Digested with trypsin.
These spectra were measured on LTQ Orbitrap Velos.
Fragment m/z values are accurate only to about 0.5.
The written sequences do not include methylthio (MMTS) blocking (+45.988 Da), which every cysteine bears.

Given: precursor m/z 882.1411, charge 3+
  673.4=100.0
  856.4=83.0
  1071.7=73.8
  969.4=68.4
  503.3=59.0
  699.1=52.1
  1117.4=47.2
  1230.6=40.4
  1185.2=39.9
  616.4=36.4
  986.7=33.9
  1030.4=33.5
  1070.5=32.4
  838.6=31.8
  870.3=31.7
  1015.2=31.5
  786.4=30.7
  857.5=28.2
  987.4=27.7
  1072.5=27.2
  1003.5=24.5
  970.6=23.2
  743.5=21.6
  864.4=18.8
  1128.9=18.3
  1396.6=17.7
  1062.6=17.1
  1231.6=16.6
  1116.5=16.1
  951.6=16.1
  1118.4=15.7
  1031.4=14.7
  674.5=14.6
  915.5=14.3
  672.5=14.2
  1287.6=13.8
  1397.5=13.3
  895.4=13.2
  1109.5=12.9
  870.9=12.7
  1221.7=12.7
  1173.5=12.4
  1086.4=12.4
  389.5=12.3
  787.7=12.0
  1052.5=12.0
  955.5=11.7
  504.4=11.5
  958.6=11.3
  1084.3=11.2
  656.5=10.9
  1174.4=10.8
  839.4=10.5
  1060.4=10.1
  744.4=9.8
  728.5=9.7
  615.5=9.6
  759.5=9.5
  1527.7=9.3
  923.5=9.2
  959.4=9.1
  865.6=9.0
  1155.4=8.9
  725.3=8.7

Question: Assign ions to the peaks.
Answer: 503.3 is y4, 616.4 is y5, 673.4 is y6, 786.4 is y7, 915.5 is y8, 1030.4 is y9, 1117.4 is y10, 1230.6 is y11, 759.5 is y14 2+, 838.6 is y16 2+, 895.4 is y17 2+, 987.4 is y19 2+, 1221.7 is y23 2+, 672.5 is b6, 743.5 is b7, 856.4 is b8, 969.4 is b9, 1070.5 is b10, 1527.7 is b15, 986.7 is b19 2+, 1015.2 is b20 2+, 1071.7 is b21 2+, 1128.9 is b22 2+, 1185.2 is b23 2+, 725.3 is b7-H2O, 1052.5 is b10-H2O, 1109.5 is b11-H2O, 699.1 is b14-H2O 2+, 1062.6 is b21-H2O 2+, 951.6 is y18 2+ or b9-H2O, 504.4 is y4 iso1, 674.5 is y6 iso1, 744.4 is b7 iso1, 857.5 is b8 iso1, 1031.4 is y9 iso1, 1118.4 is y10 iso1, 1231.6 is y11 iso1

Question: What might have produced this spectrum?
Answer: AMLQDLAILTGSTVISDEIGLNIEK
Chance of being right: 99%

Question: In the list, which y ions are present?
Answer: y4, y5, y6, y7, y8, y9, y10, y11, y14, y16, y17, y19 and y23.

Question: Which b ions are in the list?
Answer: b6, b7, b8, b9, b10, b15, b19, b20, b21, b22 and b23.

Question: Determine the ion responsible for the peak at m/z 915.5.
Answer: The peak at m/z 915.5 is the ion y8, which here means the last 8 residues (EIGLNIEK), charge 1+.

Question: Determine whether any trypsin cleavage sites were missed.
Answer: None present.